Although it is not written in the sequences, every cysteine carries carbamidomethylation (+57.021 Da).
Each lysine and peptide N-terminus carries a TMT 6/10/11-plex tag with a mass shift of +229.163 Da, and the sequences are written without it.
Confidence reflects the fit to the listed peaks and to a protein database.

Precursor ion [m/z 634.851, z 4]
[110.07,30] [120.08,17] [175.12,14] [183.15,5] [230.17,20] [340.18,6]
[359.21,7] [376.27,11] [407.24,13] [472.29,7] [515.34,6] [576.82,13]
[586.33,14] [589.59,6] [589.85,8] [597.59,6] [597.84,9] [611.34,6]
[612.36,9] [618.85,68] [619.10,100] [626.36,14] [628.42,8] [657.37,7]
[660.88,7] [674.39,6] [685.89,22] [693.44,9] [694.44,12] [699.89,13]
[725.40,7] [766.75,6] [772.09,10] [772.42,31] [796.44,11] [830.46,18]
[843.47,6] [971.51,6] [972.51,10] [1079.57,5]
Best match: ELNARPLEVFM(ox)CSVLKR
Confidence: 0.99
Modifications: oxidation on M11 | Calculated mass: 2535.4071 Da | Protein match: Small COPII coat GTPase SAR1B (Sar1b, Q9CQC9) | Position in protein: 167-183 | Taxon: Mus musculus
Peaks accounted for:
ion	m/z
immonium F	120.08
y1	175.12
whole tag	230.17
internal-PLE	340.18
b1	359.21
b5^2	407.24
b2	472.29
y2-17	515.34
b8^2	576.82
b3	586.33
precursor-64^4	618.85
precursor-64^4 iso1	619.10
b9^2	626.36
y3-17	628.42
b4	657.37
b10^2	699.89
b5-17	796.44

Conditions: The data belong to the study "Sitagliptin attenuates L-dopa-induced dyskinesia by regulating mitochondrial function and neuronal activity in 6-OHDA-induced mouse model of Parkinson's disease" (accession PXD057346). The sample was prepared from Mus musculus. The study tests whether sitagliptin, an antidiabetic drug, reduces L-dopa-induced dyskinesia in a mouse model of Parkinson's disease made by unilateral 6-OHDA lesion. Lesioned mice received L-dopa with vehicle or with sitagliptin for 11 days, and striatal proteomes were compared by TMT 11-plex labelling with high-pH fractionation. Recorded for this sample: run type: fraction series; material: striatum; mixed conditions: vehicle + L-dopa and sitagliptin + L-dopa; fraction: fraction 01. Cleaved with trypsin. Fragmentation: HCD; instrument: Orbitrap Exploris 240.